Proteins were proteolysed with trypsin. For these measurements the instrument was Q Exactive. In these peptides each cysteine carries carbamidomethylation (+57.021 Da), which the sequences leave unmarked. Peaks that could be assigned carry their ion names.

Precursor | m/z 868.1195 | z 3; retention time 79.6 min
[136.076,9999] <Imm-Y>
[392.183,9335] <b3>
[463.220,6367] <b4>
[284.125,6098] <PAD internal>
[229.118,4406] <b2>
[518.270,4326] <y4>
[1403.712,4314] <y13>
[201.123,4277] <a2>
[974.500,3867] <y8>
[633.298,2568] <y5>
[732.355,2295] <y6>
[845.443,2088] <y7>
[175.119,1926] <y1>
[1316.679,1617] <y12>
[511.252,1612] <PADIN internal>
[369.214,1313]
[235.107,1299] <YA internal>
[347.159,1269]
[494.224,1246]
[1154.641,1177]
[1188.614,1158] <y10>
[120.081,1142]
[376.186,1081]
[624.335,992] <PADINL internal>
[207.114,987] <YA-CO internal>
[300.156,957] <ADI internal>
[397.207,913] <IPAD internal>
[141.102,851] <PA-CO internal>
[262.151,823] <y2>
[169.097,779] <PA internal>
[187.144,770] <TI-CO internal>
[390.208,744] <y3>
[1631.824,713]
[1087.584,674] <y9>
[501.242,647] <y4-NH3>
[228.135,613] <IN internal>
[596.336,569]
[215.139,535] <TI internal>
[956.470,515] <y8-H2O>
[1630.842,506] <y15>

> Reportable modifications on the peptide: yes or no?
Negative.

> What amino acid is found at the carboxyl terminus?
Arginine (R).

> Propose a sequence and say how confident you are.
DLYAIPADINLSGATIELVDQQSR [near certain, 99%]